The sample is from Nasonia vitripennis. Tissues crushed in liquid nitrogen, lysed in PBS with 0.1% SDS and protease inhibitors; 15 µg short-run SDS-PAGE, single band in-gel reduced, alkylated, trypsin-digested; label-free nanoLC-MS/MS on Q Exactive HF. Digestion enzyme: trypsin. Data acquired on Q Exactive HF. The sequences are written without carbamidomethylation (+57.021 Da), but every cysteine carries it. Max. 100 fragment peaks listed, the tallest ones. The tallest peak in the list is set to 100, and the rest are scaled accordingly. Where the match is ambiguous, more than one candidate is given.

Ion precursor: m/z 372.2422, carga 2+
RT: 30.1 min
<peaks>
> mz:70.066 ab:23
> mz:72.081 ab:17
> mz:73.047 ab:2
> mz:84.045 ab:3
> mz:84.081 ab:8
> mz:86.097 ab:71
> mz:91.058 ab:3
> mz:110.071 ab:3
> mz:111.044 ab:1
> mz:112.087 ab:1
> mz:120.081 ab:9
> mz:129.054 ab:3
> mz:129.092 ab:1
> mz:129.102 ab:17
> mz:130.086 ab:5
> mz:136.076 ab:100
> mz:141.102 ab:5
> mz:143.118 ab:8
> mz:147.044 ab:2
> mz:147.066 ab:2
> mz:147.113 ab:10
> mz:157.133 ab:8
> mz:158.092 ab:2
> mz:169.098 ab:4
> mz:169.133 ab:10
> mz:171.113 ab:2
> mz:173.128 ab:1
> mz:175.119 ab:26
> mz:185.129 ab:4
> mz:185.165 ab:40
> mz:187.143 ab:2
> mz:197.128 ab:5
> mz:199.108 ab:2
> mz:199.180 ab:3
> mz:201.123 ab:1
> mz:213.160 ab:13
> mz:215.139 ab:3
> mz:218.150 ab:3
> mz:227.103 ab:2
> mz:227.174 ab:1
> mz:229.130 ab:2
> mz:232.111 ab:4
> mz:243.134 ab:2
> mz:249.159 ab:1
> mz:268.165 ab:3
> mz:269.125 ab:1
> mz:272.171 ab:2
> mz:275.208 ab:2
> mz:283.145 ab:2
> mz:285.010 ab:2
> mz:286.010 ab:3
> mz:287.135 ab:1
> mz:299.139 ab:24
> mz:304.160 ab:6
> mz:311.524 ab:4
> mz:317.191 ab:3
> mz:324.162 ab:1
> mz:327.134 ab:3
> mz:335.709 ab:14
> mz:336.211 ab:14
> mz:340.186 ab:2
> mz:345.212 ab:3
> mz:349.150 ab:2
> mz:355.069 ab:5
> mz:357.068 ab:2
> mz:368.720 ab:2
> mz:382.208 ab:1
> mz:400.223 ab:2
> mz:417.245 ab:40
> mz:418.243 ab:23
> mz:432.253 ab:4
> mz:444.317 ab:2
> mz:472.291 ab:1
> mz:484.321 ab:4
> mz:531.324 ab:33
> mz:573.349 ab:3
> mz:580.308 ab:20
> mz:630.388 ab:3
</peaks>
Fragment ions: immonium L/I (86.097) | a2 (185.165) | y5 (531.324) | y1 (175.119) | y4 (418.243) | immonium V (72.081) | b2 (213.160) | y3 (317.191) | y6 (630.388) | y1-NH3 (158.092) | y2-NH3 (229.130) | y4-H2O (400.223) | immonium R-NH3 (112.087)
Possible identities:
1. LVITAAR (very high)
Modifications: none | Elemental formula: C33H62N10O9 | Theoretical neutral mass: 742.4701 Da | Precursor error: -0.4 ppm | Cleavages seen: 5 of 6 | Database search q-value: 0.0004 | Order not fixed by the main ion series: none